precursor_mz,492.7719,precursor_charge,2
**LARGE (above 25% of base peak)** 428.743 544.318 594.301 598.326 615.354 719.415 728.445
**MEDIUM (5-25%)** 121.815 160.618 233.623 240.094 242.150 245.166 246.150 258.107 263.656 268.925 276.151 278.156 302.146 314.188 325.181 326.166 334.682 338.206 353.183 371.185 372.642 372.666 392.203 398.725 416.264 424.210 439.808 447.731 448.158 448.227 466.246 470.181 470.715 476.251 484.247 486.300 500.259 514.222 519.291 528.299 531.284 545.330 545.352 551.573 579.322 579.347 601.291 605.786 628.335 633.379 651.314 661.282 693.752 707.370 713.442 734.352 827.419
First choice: (+57.02)-AHSIQIMK
How sure: 0.85
Modifications: carbamidomethylation on the N-terminus; Molecular formula: C42H73N13O12S; Precursor mass error: +7.1 ppm; Cleavages seen: 5 of 7; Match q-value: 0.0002; Source protein: Large ribosomal subunit protein eL20 (RPL18A, Q02543); Protein positions: 121-128; Protein's organism: Homo sapiens; Measured neutral mass: 983.529 Da
Identified fragments:
mz,ion
233.623,b(4)²⁺
278.156,y(2)
428.743,y(7)²⁺
448.227,b(4)-H2O
466.246,b(4)
484.247,prec-NH3²⁺
519.291,y(4)
594.301,b(5)
615.354,y(5)-NH3
707.370,b(6)
719.415,y(6)

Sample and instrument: Taxon: Homo sapiens. Conditions of this sample: strain: FreeStyle 293-F; material: cells; treatment: biotinylated GCGR agonist; dose: 1 µM; time: 10 min. Proteolysis was carried out with trypsin.